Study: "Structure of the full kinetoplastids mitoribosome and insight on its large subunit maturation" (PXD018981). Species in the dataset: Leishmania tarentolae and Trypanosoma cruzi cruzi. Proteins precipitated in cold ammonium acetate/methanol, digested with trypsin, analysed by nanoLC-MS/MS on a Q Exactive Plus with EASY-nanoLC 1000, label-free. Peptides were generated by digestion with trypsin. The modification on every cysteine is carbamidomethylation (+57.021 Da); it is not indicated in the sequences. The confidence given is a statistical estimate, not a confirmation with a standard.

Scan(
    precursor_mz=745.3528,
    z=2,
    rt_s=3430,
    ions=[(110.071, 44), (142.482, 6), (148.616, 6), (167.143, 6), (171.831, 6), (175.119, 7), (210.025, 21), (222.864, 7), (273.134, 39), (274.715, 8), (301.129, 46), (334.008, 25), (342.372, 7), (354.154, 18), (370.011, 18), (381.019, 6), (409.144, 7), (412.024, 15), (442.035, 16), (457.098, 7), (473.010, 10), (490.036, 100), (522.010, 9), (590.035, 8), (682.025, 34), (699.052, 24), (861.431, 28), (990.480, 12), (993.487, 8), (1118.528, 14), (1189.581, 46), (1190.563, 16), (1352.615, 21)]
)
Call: HYAQEPAYHAFR, 99%
Modified residues: none
Molecular formula: C69H92N20O18
Calculated monoisotopic mass: 1488.6898 Da
Backbone bonds with an ion: 6 of 11
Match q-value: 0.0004
Peak labels:
m/z 110.071: imm(H)
m/z 175.119: y1
m/z 273.134: a2
m/z 301.129: b2
m/z 354.154: b3-18
m/z 861.431: y7
m/z 990.480: y8
m/z 1118.528: y9
m/z 1189.581: y10
m/z 1352.615: y11